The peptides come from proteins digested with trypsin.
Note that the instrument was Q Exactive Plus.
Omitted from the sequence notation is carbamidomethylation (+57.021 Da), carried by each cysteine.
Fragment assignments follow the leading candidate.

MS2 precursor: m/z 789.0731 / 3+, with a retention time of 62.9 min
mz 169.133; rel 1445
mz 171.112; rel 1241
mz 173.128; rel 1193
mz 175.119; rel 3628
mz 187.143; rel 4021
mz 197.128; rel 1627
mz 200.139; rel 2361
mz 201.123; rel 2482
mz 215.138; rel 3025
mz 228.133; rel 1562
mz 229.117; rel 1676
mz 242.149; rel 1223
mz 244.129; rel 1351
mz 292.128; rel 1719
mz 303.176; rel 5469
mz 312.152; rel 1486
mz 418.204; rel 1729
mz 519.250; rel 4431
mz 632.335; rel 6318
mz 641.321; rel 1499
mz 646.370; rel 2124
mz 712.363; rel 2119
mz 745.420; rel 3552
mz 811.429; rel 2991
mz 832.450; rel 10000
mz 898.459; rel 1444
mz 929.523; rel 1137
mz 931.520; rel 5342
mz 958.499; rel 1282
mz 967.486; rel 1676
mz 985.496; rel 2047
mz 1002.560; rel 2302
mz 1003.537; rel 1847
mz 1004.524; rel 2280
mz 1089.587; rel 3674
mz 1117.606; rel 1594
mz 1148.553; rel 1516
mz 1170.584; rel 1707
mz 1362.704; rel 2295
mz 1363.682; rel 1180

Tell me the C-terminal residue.
The residue is arginine (R).

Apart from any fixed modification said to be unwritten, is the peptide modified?
Modifications to report: none.

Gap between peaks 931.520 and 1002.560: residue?
A residue mass of 71.037, that of alanine (A), matches the observed gap of 71.040.

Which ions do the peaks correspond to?
175.119 = y1 +R | 303.176 = y3 +AG | 418.204 = y4 +D | 519.250 = y5 +T | 632.335 = y6 +L | 745.420 = y7 +L | 832.450 = y8 +S | 931.520 = y9 +V | 1002.560 = y10 +A | 1089.587 = y11 +S | 641.321 = b6 | 712.363 = b7 +A | 811.429 = b8 +V | 898.459 = b9 +S | 985.496 = b10 +S | 1148.553 = b11 +Y | 1362.704 = y13-H2O | 1363.682 = y13-NH3 | 967.486 = b10-H2O | 169.133 = int PV-CO | 171.112 = int AV | 173.128 = int SL-CO | 187.143 = int LT-CO | 197.128 = int PV | 201.123 = int SL | 215.138 = int LT | 292.128 = int YQ | 312.152 = int PVD

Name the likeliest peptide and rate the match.
KSNPVDAVSSYQSAVSLLTDAGR 0.99

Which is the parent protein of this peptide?
Alpha-soluble NSF attachment protein (SNAP, B7G602), residues 94 to 116.

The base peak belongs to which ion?
m/z 832.450 corresponds to y8, i.e. the last 8 residues (SLLTDAGR), charge 1+.